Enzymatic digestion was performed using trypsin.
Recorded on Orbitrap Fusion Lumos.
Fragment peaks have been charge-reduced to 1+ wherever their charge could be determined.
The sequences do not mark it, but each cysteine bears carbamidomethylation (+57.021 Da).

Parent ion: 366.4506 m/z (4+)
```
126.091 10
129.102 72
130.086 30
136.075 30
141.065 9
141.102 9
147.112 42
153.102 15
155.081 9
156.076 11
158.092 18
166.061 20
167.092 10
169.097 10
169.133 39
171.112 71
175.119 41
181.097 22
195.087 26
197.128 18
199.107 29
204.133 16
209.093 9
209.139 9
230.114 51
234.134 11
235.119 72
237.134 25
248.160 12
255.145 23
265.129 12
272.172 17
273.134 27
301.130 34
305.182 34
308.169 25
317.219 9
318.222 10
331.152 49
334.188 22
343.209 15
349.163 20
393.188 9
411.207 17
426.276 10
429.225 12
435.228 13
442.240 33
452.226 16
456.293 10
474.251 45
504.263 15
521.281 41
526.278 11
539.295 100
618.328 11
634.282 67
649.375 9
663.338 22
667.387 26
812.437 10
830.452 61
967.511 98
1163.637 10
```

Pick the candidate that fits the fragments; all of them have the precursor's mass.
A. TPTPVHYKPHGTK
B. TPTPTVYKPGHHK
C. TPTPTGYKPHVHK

Best fit: A
Totals of matched b and y ions: 10 for A, 3 for B and 3 for C.

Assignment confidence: 99%
Peak assignments: 539.30 y(5) | 967.51 y(8) | 235.12 int PH | 129.10 y(1)-H2O | 171.11 a(2) | 830.45 y(7) | 147.11 y(1) | 521.28 y(5)-H2O | 169.13 int PV-CO | 301.13 int HY | 305.18 y(3) | 442.24 y(4) | 136.08 imm(Y) | 130.09 y(1)-NH3 | 199.11 b(2) | 273.13 int HY-CO | 667.39 y(6) | 195.09 int HG | 308.17 b(6)-H2O^2 | 237.13 int VH | 181.10 b(2)-H2O | 334.19 int PVH | 197.13 int PV | 429.23 int HYK | 248.16 y(2) | 526.28 int HYKP | 1163.64 y(10) | 167.09 int HG-CO | 812.44 y(7)-H2O | 393.19 int PHGT | 649.38 y(6)-H2O | 209.14 int VH-CO